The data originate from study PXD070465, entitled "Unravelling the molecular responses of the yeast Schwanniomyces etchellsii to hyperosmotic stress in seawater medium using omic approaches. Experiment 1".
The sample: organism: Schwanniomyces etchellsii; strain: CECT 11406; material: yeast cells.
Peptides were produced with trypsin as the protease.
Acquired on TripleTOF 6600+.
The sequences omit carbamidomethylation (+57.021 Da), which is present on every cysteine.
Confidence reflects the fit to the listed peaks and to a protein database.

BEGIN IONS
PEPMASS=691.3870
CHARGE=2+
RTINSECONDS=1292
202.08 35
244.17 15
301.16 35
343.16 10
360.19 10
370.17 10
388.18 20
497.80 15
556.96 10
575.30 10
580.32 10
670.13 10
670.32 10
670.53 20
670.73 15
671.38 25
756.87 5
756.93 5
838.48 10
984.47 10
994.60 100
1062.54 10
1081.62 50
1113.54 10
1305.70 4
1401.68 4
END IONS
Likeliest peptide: SNVSPLIADQIPK
Conf.: fairly confident, 90%
Modified residues: none; Elemental formula: C61H104N16O20; Calculated mass: 1380.7613 Da; Mass error: -1.3 ppm; Intensity explained: 67%; Bond coverage: 5 of 12; Residues whose order the peaks leave open: S1-N2, P5-I7, A8-I11, P12-K13
Assigned peaks: 994.60: y9, 1081.62: y10, 202.08: b2, 301.16: b3, 671.38: y6, 388.18: b4, 244.17: y2, 497.80: y9 2+, 360.19: a4, 370.17: b4-H2O